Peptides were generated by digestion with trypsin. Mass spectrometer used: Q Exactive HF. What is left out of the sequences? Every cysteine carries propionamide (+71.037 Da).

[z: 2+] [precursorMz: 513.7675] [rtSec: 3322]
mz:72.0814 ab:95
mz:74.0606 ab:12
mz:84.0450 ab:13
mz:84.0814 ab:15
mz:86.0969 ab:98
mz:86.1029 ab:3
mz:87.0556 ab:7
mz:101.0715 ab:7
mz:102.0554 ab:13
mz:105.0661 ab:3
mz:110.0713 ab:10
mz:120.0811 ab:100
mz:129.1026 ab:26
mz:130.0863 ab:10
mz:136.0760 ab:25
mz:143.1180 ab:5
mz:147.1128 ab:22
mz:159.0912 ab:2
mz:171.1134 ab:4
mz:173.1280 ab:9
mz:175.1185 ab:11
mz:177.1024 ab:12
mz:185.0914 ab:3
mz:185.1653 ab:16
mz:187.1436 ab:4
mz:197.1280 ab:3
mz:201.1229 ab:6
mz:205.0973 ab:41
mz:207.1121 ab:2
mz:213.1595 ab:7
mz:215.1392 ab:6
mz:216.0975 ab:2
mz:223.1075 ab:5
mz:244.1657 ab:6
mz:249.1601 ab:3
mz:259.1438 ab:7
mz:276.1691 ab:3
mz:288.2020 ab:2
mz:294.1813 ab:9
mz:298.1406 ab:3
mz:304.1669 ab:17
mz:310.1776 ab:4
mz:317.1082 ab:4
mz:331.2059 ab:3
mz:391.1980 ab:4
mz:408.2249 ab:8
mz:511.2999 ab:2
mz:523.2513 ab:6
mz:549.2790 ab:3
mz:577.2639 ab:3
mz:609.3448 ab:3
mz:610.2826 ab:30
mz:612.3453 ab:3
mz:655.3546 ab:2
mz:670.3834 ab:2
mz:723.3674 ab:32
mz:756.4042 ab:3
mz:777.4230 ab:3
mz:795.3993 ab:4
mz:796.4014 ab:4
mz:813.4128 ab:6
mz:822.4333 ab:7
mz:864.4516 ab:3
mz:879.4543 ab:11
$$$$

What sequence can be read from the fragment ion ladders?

Neutral mass 1025.520 Da (precursor m/z 513.7675, 2+).

y series, C-terminal end first, starting from the mass of water plus a proton (19.018):
y1 147.1128: +128.0950 = K
y2 294.1813: +147.0685 = F
y3 408.2249: +114.0436 = N
y4 523.2513: +115.0264 = D
y5 610.2826: +87.0313 = S
y6 723.3674: +113.0848 = L/I
y7 822.4333: +99.0659 = V
y8 879.4543: +57.0210 = G
From the end of the y ladder to the whole peptide (MH+): 147.07 = F

b ions read from the N-terminal end; the starting point is a proton (1.007):
b2 205.0973: +204.0900 = maybe F + G; order not shown
b3 304.1669: +99.0696 = V

The match is the peptide FGVLSDNFK. Its calculated mass is 1025.518 Da. These steps cannot tell L from I.

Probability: 0.99
Annotation: 147.1128 = y1, 294.1813 = y2, 408.2249 = y3, 523.2513 = y4, 610.2826 = y5, 723.3674 = y6, 822.4333 = y7, 879.4543 = y8, 205.0973 = b2, 304.1669 = b3, 129.1026 = y1-H2O, 130.0863 = y1-NH3, 391.1980 = y3-NH3, 177.1024 = a2, 276.1691 = a3, 173.1280 = int LS-CO, 185.1653 = int VL-CO, 201.1229 = int LS, 213.1595 = int VL, 317.1082 = int SDN, 72.0814 = Imm-V, 84.0814 = Imm-K-NH3, 86.0969 = Imm-L/I, 87.0556 = Imm-N, 120.0811 = Imm-F